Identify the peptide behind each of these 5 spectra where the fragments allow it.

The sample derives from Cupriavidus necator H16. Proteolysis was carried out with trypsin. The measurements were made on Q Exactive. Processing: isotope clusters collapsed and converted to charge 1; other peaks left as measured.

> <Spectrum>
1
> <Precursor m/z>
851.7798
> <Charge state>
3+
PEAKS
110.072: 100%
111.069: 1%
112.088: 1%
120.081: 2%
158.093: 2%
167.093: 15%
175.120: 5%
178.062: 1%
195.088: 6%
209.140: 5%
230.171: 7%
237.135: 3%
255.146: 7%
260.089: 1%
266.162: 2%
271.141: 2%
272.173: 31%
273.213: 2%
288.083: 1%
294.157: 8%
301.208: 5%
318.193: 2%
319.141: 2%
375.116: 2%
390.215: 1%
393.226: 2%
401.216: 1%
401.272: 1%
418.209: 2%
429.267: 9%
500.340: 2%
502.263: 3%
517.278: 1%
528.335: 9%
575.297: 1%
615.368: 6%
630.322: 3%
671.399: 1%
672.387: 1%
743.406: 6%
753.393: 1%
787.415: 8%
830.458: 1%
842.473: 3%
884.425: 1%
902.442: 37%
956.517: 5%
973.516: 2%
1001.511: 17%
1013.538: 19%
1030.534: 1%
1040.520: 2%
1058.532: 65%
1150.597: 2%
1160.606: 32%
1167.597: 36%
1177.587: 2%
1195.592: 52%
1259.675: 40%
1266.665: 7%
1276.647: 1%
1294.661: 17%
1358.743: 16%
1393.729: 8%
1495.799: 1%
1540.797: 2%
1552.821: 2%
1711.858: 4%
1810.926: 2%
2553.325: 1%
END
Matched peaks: y1 +R = 175.120; y2 +P = 272.173; y3 +E = 401.216; y4 +T = 502.263; y5 +Q = 630.322; y6 +I = 743.406; y7 +V = 842.473; y8 +N = 956.517; y9 +G = 1013.538; y10 +F = 1160.606; y11 +V = 1259.675; y12 +V = 1358.743; y13 +H = 1495.799; y14 +G = 1552.821; b1 +(+229.16)-A = 301.208; b2 +Q = 429.267; b3 +V = 528.335; b4 +S = 615.368; b5 +G = 672.387; b6 +D = 787.415; b7 +D = 902.442; b8 +V = 1001.511; b9 +G = 1058.532; b10 +H = 1195.592; b11 +V = 1294.661; b12 +V = 1393.729; b13 +F = 1540.797; b15 +GN = 1711.858; b16 +V = 1810.926; y1-NH3 = 158.093; y2-NH3 = 255.146; b7-H2O = 884.425; b9-H2O = 1040.520; b10-H2O = 1177.587; b11-H2O = 1276.647; a1 = 273.213; a2 = 401.272; a3 = 500.340; a8 = 973.516; a9 = 1030.534; a10 = 1167.597; a11 = 1266.665; p = 2553.325; int GH-CO = 167.093; int GH = 195.088; int HV-CO = 209.140; int HV = 237.135; int SGD = 260.089; int GNV = 271.141; int GDD = 288.083; int VGH = 294.157; int FGN = 319.141; int SGDD = 375.116; int VGHV = 393.226; int VFGN = 418.209; immonium H = 110.072; immonium R-NH3 = 112.088; immonium F = 120.081; intact tag = 230.171
Sequence: (+229.16)-AQVSGDDVGHVVFGNVIQTEPR 0.99

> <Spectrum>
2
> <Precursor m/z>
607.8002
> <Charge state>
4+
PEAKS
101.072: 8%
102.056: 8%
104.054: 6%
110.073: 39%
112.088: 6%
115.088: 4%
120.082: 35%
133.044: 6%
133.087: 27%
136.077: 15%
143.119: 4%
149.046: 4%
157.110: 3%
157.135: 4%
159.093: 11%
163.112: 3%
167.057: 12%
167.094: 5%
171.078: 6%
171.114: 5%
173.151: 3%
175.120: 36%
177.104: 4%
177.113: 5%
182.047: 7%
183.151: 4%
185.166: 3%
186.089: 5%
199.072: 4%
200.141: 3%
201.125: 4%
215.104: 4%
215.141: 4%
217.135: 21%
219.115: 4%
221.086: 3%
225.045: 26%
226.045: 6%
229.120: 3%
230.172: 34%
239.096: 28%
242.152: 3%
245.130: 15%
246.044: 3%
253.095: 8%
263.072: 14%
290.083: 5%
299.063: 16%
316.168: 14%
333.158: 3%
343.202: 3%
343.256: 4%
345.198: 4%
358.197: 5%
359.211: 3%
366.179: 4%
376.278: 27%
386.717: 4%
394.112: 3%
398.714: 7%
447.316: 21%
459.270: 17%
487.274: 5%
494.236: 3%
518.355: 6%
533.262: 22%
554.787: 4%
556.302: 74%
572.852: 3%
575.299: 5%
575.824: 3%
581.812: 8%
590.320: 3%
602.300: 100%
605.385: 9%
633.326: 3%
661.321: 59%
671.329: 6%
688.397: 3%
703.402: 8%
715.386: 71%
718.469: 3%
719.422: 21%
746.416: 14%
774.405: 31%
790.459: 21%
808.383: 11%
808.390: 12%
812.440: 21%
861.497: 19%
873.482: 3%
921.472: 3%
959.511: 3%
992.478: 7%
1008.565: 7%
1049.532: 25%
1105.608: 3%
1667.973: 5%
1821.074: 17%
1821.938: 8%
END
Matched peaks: y1 +R = 175.120; y4 +PFH = 556.302; y5 +D = 671.329; y6 +H = 808.383; y7 +L = 921.472; y9 +GA = 1049.532; y10++ +L = 581.812; b3 +(+229.16)-MGD = 533.262; b5 +AG = 661.321; b6 +L = 774.405; b7 +V = 873.482; y1-H2O = 157.110; a5 = 633.326; int AGL = 242.152; int LHD = 366.179; int DMM(+15.99) = 394.112; immonium M = 104.054; immonium H = 110.073; immonium R-NH3 = 112.088; immonium F = 120.082; intact tag = 230.172
Sequence: (+229.16)-MGDAGLVDMM(+15.99)LGALHDPFHR 0.50; else (+229.16)-MGDAGLVDM(+15.99)MLGALHDPFHR 0.45

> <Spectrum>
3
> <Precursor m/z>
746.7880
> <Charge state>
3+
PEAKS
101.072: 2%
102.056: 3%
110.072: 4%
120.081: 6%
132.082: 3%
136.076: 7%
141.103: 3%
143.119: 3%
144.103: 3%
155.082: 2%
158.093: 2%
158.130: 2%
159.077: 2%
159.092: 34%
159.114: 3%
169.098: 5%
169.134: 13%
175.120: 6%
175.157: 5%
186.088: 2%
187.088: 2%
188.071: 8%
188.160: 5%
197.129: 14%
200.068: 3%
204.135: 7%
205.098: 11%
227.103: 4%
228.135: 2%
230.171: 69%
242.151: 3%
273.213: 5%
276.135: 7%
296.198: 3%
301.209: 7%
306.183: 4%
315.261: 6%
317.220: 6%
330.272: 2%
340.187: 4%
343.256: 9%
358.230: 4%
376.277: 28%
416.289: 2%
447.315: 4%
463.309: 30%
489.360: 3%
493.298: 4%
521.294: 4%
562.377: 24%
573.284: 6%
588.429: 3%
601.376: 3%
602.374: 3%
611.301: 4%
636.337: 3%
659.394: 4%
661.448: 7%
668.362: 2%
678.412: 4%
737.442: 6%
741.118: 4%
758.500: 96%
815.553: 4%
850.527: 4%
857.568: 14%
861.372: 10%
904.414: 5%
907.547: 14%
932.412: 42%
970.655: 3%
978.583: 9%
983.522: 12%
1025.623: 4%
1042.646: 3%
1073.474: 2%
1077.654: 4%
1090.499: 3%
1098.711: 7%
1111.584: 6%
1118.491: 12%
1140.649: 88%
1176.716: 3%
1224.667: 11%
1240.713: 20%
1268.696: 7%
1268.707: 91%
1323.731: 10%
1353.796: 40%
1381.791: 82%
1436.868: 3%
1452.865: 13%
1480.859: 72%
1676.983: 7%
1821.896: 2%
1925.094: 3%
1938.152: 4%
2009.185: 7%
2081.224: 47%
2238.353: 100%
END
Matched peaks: y1 +K(+229.16) = 376.277; y2 +S = 463.309; y3 +V = 562.377; y4 +V = 661.448; y5 +P = 758.500; y6 +V = 857.568; y7 +I = 970.655; y8 +Q = 1098.711; y13 = 1938.152; b1 +(+229.16)-A = 301.209; b2 +G = 358.230; b3 +Y = 521.294; b4 +F = 668.362; b5 +K(+229.16) = 1025.623; b6 +D = 1140.649; b7 +Q = 1268.707; b8 +I = 1381.791; b9 +V = 1480.859; b11 +PV = 1676.983; y11-H2O++ = 850.527; a1 = 273.213; a3 = 493.298; a7 = 1240.713; a8 = 1353.796; a9 = 1452.865; p-NH3+++ = 741.118; p = 2238.353; int VP-CO = 169.134; int VP = 197.129; int QI = 242.151; int VPV = 296.198; immonium Q = 101.072; immonium F = 120.081; immonium Y = 136.076; intact tag = 230.171
Sequence: (+229.16)-AGYFK(+229.16)DQIVPVVSK(+229.16) 0.99

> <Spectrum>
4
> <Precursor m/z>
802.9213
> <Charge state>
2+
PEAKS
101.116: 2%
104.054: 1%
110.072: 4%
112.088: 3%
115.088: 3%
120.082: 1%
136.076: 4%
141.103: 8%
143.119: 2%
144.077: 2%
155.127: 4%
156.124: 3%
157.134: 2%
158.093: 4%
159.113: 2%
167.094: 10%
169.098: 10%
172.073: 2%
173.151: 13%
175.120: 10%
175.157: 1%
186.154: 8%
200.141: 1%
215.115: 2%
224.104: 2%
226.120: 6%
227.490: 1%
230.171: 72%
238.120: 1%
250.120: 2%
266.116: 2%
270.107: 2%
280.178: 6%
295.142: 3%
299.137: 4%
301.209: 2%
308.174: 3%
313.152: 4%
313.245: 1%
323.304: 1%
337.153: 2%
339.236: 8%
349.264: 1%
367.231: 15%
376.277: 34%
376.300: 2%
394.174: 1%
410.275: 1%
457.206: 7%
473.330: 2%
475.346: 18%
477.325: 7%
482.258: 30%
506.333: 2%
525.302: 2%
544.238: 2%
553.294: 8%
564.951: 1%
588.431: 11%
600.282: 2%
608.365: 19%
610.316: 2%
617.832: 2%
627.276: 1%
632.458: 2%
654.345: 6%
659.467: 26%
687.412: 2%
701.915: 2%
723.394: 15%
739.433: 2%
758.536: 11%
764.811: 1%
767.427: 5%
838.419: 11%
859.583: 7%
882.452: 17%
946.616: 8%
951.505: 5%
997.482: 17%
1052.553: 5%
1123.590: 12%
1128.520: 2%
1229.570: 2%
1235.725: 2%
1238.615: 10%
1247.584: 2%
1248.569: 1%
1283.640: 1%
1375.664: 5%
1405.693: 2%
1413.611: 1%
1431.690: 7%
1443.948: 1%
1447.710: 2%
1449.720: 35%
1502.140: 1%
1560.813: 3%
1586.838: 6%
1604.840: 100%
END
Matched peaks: y1 +K(+229.16) = 376.277; y2 +T = 477.325; y3 +M = 608.365; y4 +D = 723.394; y5 +D = 838.419; y6 +I = 951.505; y7 +T = 1052.553; y8 +A = 1123.590; y9 +D = 1238.615; b1 +(+229.16)-H = 367.231; b2 +D = 482.258; b3 +A = 553.294; b4 +T = 654.345; b5 +I = 767.427; b6 +D = 882.452; b7 +D = 997.482; b8 +M = 1128.520; b9 +T = 1229.570; a1 = 339.236; a3 = 525.302; a5 = 739.433; p = 1604.840; immonium M = 104.054; immonium H = 110.072; intact tag = 230.171
Sequence: (+229.16)-HDATIDDMTK(+229.16) 0.99

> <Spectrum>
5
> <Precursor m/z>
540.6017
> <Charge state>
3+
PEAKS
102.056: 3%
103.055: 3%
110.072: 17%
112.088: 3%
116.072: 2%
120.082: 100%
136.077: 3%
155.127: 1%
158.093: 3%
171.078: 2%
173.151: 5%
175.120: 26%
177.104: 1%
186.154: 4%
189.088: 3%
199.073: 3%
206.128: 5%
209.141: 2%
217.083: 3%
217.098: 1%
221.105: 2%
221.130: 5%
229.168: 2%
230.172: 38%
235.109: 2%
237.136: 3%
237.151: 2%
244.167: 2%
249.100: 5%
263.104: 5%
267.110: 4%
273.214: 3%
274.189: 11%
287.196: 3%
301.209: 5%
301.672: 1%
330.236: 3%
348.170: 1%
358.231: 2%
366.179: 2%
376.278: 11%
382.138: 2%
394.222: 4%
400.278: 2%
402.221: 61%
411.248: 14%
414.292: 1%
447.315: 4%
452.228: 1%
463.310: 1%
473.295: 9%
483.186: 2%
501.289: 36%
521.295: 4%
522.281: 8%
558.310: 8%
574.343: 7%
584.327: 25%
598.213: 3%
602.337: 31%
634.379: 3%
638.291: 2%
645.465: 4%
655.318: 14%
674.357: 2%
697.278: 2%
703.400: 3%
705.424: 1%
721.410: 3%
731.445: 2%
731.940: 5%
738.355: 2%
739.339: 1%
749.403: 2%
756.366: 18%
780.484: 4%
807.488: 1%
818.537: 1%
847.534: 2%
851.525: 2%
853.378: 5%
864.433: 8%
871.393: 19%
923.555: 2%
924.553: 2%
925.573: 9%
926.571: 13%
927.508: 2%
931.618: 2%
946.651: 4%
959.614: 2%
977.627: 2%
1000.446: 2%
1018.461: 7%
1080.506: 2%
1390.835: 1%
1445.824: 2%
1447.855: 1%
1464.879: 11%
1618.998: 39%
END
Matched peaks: y1 +R = 175.120; y2 +V = 274.189; y3 +H = 411.248; y3++ = 206.128; y5 +DE = 655.318; y6 +T = 756.366; y7 +D = 871.393; y8 +F = 1018.461; b1 +(+229.16)-G = 287.196; b2 +D = 402.221; b3 +V = 501.289; b4 +T = 602.337; b5 +F = 749.403; b6 +D = 864.433; b8 +TD = 1080.506; y1-NH3 = 158.093; y3-NH3 = 394.222; y4-H2O = 522.281; y5-NH3 = 638.291; y6-H2O = 738.355; y6-NH3 = 739.339; y7-H2O = 853.378; y8-H2O = 1000.446; b4-H2O = 584.327; a3 = 473.295; a4 = 574.343; a5 = 721.410; int DT-CO = 189.088; int DT-H2O = 199.073; int HV-CO = 209.141; int DT = 217.083; int FD-CO = 235.109; int HV = 237.136; int EH-H2O = 249.100; int FD = 263.104; int EH = 267.110; int EHV-H2O = 348.170; int EHV = 366.179; int DEH = 382.138; int TDEH = 483.186; immonium E = 102.056; immonium H = 110.072; immonium R-NH3 = 112.088; immonium F = 120.082; intact tag = 230.172
Sequence: (+229.16)-GDVTFDTDEHVR 0.99